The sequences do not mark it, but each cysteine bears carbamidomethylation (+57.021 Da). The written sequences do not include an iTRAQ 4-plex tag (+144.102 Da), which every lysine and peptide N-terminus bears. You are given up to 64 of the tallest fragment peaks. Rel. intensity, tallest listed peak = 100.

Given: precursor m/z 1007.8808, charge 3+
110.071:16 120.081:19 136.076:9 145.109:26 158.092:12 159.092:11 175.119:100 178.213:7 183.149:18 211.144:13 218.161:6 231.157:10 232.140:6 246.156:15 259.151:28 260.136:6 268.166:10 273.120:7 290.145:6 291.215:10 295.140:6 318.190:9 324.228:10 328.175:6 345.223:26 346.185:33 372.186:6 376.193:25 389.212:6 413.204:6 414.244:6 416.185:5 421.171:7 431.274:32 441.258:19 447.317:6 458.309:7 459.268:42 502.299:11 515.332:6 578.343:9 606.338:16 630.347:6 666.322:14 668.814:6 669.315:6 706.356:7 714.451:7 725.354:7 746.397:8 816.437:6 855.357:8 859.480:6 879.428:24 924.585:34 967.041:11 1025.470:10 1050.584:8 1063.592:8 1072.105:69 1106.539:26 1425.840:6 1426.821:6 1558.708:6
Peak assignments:
F immonium: 120.081
cleaved tag: 145.109
y1-NH3: 158.092
y1: 175.119
int PL-CO: 183.149
int PL: 211.144
a1: 231.157
b1: 259.151
int PLG: 268.166
y2-NH3: 273.120
y2: 290.145
a2: 318.190
int PLL: 324.228
b2-H2O: 328.175
b2: 346.185
y3-NH3: 372.186
y3: 389.212
int FTGD: 421.171
a3: 431.274
b3-H2O: 441.258
b3: 459.268
y4: 502.299
a4: 578.343
b4: 606.338
y6: 714.451
b6-H2O: 746.397
y14++: 859.480
b7: 879.428
y8: 924.585
y17++: 967.041
y19-NH3++: 1063.592
y19++: 1072.105
y12-NH3: 1425.840
Top candidate: NSLFTGDPLGTGQFSFQRPLLVLVDR
Confidence in the match: 99%
Mods: only the fixed ones
Theoretical neutral mass: 3020.6205 Da
Mass error: +0.0 ppm
Explained intensity: 68%
Backbone bonds with an ion: 13 of 25
Source protein: Sec1 family domain-containing protein 1 (Scfd1, Q8BRF7)
Position in protein: 235-260
Protein's organism: Mus musculus
Order not shown by the fragments: T5-D7, P8-L9, G10-G12, Q13-R18, P19-L20, L21-V22

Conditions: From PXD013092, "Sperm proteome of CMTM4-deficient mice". Taxonomy: Mus musculus. Sample details: material: sperm; itraq mix: Cmtm4 knockout and wild type. Protein cleavage by trypsin. Analysis was carried out on Q Exactive.